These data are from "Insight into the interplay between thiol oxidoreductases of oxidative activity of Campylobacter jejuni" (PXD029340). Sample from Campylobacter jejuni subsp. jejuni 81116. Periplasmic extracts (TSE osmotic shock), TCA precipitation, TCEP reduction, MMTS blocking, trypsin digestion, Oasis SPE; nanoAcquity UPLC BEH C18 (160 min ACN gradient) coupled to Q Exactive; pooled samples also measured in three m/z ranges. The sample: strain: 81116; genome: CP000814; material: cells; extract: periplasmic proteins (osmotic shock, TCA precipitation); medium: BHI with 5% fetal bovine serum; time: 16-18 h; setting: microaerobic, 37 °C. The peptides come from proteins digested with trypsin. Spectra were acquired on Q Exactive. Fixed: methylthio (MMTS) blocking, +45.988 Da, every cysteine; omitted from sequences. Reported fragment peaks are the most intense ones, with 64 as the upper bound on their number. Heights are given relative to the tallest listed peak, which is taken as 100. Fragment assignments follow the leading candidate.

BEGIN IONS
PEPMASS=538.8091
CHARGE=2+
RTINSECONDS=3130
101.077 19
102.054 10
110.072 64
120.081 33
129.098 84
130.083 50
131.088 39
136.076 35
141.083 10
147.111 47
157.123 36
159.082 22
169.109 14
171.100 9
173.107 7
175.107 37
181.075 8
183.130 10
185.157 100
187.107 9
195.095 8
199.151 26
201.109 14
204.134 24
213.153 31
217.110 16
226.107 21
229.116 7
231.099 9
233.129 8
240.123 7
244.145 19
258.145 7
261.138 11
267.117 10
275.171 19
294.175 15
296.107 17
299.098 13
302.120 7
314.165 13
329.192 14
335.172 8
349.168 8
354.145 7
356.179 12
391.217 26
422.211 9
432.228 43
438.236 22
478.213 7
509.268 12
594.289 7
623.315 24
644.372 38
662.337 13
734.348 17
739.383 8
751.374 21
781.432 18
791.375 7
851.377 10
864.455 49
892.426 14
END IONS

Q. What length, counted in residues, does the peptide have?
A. Peptide length = 10 residues.

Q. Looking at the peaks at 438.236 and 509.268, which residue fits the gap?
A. It works out to 71.032, which fits alanine (A) (residue mass 71.037).

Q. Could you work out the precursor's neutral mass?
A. 1075.604 Da, which is the difference m/z − 1.00728 multiplied by 2.

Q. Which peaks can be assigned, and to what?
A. 864.455 -> y_8, 147.111 -> y_1, 136.076 -> immonium Y, 623.315 -> y_6, 438.236 -> y_4, 751.374 -> y_7, 275.171 -> y_3, 734.348 -> y_7-NH3, 509.268 -> y_5, 258.145 -> y_3-NH3

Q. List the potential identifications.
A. VILQNAYGAK (confidence 99%)

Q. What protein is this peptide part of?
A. Hydrogenase expression/formation protein HypE (hypE, A0A5T2BWW0), residues 300 to 309; the same sequence is also encoded elsewhere (other genes: 2).

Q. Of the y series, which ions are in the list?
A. y1, y3, y4, y5, y6, y7 and y8.

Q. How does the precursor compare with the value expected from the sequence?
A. Error +1.0 ppm vs. calculated m/z 538.8086.

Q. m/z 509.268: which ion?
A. The peak at m/z 509.268 comes from y_5, that is, the last 5 residues (AYGAK), charge 1+.